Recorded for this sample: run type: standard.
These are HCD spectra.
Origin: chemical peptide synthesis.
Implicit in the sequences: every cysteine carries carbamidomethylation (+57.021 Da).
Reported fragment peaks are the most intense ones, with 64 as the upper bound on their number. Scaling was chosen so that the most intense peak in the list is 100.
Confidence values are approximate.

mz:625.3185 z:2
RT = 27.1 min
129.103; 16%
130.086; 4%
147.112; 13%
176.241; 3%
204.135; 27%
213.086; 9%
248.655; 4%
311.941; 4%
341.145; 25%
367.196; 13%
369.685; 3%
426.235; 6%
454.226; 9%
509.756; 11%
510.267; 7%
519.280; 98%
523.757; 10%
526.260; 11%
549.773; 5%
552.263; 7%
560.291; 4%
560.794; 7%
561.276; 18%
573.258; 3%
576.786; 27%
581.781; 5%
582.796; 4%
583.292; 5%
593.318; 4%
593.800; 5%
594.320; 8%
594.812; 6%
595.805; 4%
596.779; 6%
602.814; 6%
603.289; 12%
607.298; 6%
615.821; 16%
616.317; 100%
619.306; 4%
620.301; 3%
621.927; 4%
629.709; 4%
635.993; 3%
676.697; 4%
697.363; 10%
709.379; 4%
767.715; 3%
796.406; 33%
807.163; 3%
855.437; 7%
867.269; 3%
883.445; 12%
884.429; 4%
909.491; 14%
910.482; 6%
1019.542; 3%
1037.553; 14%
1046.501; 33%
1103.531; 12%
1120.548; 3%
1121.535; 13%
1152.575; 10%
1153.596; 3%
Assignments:
- y1 +K, 147.112
- y2 +G, 204.135
- y3 +Y, 367.196
- y5 +RW, 709.379
- y6 +S, 796.406
- y7 +I, 909.491
- y8 +Q, 1037.553
- y8++, 519.280
- y9 +D, 1152.575
- y9++, 576.786
- b2 +PD, 213.086
- b3 +Q, 341.145
- b4 +I, 454.226
- b6 +SR, 697.363
- b7 +W, 883.445
- b8 +Y, 1046.501
- b8++, 523.757
- b9 +G, 1103.531
- b9++, 552.263
- y1-H2O, 129.103
- y1-NH3, 130.086
- y8-H2O, 1019.542
- y8-H2O++, 510.267
- a4, 426.235
- p-H2O++, 616.317
Peptide: PDQISRWYGK
Certainty: high, 99%
Precursor error: -2.1 ppm
Intensity explained: 69%
Backbone bonds with an ion: 9 of 9
Order taken from the database: none